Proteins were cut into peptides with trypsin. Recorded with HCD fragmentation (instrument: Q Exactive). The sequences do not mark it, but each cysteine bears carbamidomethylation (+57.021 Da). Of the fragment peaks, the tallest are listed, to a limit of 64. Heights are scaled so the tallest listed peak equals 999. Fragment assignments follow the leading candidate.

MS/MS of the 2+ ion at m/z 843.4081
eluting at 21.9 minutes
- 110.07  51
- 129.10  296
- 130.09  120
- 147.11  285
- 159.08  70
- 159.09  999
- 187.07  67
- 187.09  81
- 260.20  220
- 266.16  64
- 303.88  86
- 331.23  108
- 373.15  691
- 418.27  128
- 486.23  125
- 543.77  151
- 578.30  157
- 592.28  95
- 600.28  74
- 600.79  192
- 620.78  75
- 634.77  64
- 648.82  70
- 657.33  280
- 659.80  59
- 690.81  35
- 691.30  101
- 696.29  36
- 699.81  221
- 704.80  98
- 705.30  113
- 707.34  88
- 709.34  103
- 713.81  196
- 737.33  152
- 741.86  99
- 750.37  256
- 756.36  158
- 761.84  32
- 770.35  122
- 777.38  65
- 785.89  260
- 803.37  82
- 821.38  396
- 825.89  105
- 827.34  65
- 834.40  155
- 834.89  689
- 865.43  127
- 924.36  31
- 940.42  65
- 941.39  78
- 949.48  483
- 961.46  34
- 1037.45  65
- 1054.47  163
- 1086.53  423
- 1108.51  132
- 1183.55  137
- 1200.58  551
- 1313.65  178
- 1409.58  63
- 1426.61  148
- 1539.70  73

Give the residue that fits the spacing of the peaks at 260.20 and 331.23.
It works out to 71.03, which fits alanine (A) (residue mass 71.04).

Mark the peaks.
110.07 -> Imm-H | 129.10 -> y_1-H2O | 130.09 -> y_1-NH3 | 147.11 -> y_1 | 159.08 -> a_2 | 159.09 -> Imm-W | 187.07 -> b_2 | 260.20 -> y_2 | 266.16 -> internal HK | 331.23 -> y_3 | 373.15 -> b_3 | 418.27 -> y_4 | 486.23 -> b_4 | 543.77 -> y_9²⁺ | 578.30 -> y_5 | 592.28 -> y_10-NH3²⁺ | 600.28 -> b_5 | 600.79 -> y_10²⁺ | 634.77 -> b_10²⁺ | 648.82 -> y_11-NH3²⁺ | 657.33 -> y_11²⁺ | 704.80 -> b_12-H2O²⁺ | 705.30 -> b_12-NH3²⁺ | 707.34 -> y_6 | 709.34 -> a_6 | 713.81 -> b_12²⁺ | 737.33 -> b_6 | 741.86 -> y_12-NH3²⁺ | 750.37 -> y_12²⁺ | 761.84 -> b_13-NH3²⁺ | 770.35 -> b_13²⁺ | 777.38 -> y_13-NH3²⁺ | 785.89 -> y_13²⁺ | 803.37 -> y_7-H2O | 821.38 -> y_7 | 834.40 -> p-H2O²⁺ | 834.89 -> p-NH3²⁺ | 865.43 -> b_7 | 949.48 -> y_8 | 961.46 -> b_8-H2O | 1086.53 -> y_9 | 1108.51 -> b_9 | 1183.55 -> y_10-NH3 | 1200.58 -> y_10 | 1313.65 -> y_11 | 1409.58 -> b_12-NH3 | 1426.61 -> b_12 | 1539.70 -> b_13

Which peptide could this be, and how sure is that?
DAWLNHKNECSAIK 0.99